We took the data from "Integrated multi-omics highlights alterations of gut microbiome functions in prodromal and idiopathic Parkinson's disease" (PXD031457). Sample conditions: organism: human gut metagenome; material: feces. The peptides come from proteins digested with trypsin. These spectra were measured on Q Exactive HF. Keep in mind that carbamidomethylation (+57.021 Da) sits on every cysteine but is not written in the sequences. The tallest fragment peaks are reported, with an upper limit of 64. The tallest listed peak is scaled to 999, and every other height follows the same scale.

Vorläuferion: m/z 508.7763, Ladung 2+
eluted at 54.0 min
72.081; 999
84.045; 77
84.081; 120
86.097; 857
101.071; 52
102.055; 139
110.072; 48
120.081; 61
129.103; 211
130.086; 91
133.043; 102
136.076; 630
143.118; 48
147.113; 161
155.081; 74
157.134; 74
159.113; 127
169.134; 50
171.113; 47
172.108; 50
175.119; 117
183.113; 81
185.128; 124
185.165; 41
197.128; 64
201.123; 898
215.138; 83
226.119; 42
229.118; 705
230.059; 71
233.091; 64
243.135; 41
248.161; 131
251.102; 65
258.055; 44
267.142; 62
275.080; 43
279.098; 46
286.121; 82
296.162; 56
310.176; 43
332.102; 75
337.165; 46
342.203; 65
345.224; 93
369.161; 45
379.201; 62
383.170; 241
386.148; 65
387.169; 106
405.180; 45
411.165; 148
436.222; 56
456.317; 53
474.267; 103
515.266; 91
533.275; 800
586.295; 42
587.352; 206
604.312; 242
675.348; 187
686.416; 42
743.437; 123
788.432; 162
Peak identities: 147.113 y1; 248.161 y2; 379.201 y3; 436.222 y4; 533.275 y5; 267.142 y5++; 604.312 y6; 675.348 y7; 788.432 y8; 229.118 b2; 342.203 b3; 129.103 y1-H2O; 130.086 y1-NH3; 515.266 y5-H2O; 201.123 a2; 155.081 int PG; 157.134 int LA-CO; 185.128 int LA; 215.138 int EL-CO; 226.119 int APG; 233.091 int MT; 243.135 int EL; 286.121 int PGM; 387.169 int PGMT; 72.081 imm V; 84.045 imm E-H2O; 84.081 imm K-NH3; 86.097 imm L/I; 102.055 imm E
Candidates, best first:
* VELAAPGMTK 99%
Molecular formula: C44H77N11O14S
Theoretical neutral mass: 1015.5372 Da
Cleavages seen: 8 of 9
Measured neutral mass: 1015.538 Da
Order taken from the database: V1-E2